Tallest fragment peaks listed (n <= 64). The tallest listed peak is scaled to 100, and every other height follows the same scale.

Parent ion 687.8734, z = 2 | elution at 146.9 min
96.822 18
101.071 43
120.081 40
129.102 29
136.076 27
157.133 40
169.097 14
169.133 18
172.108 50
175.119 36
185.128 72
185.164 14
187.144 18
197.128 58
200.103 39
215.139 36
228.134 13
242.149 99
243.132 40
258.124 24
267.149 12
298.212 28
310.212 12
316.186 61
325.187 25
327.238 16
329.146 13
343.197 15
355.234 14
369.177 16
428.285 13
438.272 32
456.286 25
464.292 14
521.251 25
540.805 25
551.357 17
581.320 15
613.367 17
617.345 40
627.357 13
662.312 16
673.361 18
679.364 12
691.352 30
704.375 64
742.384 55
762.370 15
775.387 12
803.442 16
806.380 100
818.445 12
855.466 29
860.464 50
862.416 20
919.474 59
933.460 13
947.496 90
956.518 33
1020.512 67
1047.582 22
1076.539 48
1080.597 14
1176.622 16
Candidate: GALLTLN(+0.98)GIAAGM(+15.99)R (confidence 99%)
Modified residues: deamidation on N7 and oxidation on M13
Matched intensity: 40%
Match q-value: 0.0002
Precursor neutral mass: 1373.732 Da
Residues whose order the peaks leave open: G1-L3, G8-I9, A10-M13
Identified fragments:
96.822 18 ?
101.071 43 a2
120.081 40 ?
129.102 29 ?
136.076 27 ?
157.133 40 ?
169.097 14 ?
169.133 18 ?
172.108 50 ?
175.119 36 y1
185.128 72 ?
185.164 14 ?
187.144 18 ?
197.128 58 ?
200.103 39 internal AAG
215.139 36 ?
228.134 13 ?
242.149 99 b3
243.132 40 ?
258.124 24 ?
267.149 12 ?
298.212 28 internal ALL
310.212 12 ?
316.186 61 ?
325.187 25 ?
327.238 16 a4
329.146 13 ?
343.197 15 ?
355.234 14 b4
369.177 16 ?
428.285 13 a5
438.272 32 b5-H2O
456.286 25 b5
464.292 14 ?
521.251 25 y5
540.805 25 ?
551.357 17 b6-H2O
581.320 15 ?
613.367 17 ?
617.345 40 ?
627.357 13 y7-CH4SO
662.312 16 ?
673.361 18 ?
679.364 12 precursor-NH3++
691.352 30 y7
704.375 64 ?
742.384 55 y8-CH4SO
762.370 15 ?
775.387 12 ?
803.442 16 ?
806.380 100 y8
818.445 12 ?
855.466 29 y9-CH4SO
860.464 50 ?
862.416 20 ?
919.474 59 y9
933.460 13 ?
947.496 90 ?
956.518 33 y10-CH4SO
1020.512 67 y10
1047.582 22 ?
1076.539 48 ?
1080.597 14 ?
1176.622 16 ?

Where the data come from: The sample: organism: Synechococcus; treatment: cyanophage infection. Protease: trypsin. How were the spectra acquired? On Q Exactive, using HCD.